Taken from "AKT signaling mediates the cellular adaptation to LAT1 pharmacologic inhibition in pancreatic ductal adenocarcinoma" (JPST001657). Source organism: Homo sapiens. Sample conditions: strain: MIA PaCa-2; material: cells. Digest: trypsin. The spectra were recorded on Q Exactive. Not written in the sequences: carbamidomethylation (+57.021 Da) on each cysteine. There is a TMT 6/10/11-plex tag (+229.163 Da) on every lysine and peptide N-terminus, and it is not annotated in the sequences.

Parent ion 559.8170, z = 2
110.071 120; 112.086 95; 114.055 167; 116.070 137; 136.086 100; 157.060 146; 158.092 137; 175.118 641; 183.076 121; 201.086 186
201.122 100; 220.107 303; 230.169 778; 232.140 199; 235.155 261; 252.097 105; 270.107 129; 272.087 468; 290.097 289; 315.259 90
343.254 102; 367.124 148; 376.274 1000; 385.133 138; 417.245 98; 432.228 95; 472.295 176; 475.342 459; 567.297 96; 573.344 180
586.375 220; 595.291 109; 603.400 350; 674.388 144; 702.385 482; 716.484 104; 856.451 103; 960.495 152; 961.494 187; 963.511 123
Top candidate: LETELER
Probability correct: 55%
Next best: LETEIER [40%]
Fragment ions (top candidate): [(175.118, "y1"), (417.245, "y3"), (343.254, "b1"), (472.295, "b2"), (573.344, "b3"), (702.385, "b4"), (158.092, "y1-17"), (315.259, "a1"), (674.388, "a4"), (112.086, "imm. R-17"), (230.169, "intact tag")]